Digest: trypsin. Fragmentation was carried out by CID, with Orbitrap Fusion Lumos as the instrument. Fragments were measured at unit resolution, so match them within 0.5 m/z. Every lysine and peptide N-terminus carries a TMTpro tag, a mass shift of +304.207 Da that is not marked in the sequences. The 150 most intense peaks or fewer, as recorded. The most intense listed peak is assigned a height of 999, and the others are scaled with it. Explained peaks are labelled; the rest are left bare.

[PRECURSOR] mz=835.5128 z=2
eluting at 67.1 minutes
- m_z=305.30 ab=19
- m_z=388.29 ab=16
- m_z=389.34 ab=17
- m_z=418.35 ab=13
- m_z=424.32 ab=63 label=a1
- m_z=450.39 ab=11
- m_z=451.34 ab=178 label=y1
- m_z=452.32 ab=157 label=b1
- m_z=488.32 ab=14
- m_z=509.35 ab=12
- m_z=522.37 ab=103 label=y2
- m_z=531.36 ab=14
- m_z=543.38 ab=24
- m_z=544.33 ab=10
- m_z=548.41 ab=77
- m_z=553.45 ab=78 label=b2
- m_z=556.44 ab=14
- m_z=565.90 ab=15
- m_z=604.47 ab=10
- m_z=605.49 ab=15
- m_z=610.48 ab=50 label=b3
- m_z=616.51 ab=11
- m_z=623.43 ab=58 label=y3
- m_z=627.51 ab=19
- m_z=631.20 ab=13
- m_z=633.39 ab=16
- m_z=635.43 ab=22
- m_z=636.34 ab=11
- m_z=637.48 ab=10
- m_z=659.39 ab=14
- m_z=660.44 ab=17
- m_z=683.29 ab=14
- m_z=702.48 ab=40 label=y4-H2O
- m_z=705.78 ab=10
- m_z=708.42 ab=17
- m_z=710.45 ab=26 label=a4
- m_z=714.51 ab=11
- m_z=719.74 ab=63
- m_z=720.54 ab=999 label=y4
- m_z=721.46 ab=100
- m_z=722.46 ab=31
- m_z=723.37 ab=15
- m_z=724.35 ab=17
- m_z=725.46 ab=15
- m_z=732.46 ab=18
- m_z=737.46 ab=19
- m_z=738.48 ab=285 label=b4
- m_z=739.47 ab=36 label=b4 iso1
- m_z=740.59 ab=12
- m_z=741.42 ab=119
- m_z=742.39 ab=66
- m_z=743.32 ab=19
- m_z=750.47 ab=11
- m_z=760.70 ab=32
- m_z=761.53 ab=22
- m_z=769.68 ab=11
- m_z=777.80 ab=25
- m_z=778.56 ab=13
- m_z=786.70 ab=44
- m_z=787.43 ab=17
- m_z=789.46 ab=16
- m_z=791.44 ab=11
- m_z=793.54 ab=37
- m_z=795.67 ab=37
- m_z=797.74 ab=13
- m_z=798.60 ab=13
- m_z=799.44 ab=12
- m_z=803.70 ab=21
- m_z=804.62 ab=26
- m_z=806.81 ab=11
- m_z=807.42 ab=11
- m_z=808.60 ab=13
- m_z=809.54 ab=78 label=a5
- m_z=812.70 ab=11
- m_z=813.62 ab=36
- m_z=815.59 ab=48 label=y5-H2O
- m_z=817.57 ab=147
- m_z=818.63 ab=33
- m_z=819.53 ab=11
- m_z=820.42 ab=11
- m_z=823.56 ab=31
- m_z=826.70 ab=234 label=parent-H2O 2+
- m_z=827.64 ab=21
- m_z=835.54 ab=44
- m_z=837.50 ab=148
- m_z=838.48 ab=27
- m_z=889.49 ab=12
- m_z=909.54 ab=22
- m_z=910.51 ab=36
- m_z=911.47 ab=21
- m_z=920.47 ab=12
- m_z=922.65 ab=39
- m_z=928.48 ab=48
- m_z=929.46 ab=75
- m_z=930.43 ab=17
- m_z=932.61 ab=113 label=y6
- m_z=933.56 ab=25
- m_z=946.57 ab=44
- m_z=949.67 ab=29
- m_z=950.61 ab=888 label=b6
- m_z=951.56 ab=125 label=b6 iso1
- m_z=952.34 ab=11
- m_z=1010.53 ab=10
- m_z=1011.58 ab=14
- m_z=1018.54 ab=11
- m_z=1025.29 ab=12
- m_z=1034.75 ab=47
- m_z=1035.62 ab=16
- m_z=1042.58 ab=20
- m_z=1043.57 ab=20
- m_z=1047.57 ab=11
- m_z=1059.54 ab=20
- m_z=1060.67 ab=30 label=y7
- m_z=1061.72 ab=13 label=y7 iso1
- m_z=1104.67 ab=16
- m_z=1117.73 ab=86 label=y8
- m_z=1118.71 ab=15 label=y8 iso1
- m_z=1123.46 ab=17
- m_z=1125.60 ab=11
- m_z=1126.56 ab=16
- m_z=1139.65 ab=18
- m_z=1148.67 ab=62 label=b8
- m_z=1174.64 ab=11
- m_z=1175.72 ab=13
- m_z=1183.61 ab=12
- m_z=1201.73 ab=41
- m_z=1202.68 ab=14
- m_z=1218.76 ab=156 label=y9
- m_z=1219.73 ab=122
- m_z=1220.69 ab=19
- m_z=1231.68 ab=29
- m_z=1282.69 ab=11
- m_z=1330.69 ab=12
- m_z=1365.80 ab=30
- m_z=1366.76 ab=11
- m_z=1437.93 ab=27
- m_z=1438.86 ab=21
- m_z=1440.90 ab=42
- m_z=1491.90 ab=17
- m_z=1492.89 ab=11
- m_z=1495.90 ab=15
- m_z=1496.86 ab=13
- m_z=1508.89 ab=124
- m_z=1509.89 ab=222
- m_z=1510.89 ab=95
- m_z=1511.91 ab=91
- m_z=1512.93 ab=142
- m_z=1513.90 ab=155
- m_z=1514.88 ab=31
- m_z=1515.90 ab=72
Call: FTGQVLPTAK (confidence 0.99)
Precursor error: +3.0 ppm; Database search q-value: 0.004